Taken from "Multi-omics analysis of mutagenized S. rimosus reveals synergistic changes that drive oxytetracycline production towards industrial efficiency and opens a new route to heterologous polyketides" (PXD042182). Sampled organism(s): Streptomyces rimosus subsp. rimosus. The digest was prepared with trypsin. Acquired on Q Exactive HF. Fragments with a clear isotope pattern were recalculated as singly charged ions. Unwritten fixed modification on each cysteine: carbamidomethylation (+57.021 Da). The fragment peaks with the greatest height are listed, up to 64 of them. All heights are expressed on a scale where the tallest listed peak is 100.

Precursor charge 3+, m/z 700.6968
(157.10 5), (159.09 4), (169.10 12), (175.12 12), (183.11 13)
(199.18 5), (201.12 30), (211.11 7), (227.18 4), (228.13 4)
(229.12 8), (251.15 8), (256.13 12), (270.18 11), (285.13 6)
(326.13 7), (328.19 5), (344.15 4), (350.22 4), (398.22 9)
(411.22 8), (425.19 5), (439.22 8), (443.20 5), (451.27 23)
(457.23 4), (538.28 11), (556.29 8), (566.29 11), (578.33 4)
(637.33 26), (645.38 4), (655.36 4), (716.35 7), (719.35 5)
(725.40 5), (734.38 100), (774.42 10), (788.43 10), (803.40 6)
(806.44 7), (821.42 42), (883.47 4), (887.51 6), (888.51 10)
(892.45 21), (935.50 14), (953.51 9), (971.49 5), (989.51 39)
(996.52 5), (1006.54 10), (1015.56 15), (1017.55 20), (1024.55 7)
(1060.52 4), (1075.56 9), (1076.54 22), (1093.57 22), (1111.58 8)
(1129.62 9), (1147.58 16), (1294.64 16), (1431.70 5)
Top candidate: EVDLVLHFASPASPADYLR (99%)
Modifications: none | Molecular formula: C96H146N24O29 | Calculated monoisotopic mass: 2099.0688 Da | Error: -0.1 ppm | Share of listed intensity explained: 76% | Bond coverage: 16 of 18 | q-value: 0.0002 | Protein: dTDP-glucose 4,6-dehydratase (strE2, A0ABY3YWX4) | Protein's organism: Streptomyces rimosus
Ions assigned:
- int(PA), 169.10
- y1, 175.12
- a2, 201.12
- b2-H2O, 211.11
- b2, 229.12
- int(LH), 251.15
- int(ASP), 256.13
- b3-H2O, 326.13
- int(VDL), 328.19
- b3, 344.15
- int(VLH), 350.22
- int(LHF), 398.22
- b4-H2O, 439.22
- int(HFAS), 443.20
- y3, 451.27
- b4, 457.23
- b5-H2O, 538.28
- b5, 556.29
- y4, 566.29
- y5, 637.33
- y13++, 716.35
- y6, 734.38
- b7-H2O, 788.43
- b7, 806.44
- y7, 821.42
- y8, 892.45
- b8-H2O, 935.50
- b8, 953.51
- y9-H2O, 971.49
- y9, 989.51
- b9-H2O, 1006.54
- b9, 1024.55
- y10, 1076.54
- b10-H2O, 1093.57
- b10, 1111.58
- y11, 1147.58
- y12, 1294.64
- y13, 1431.70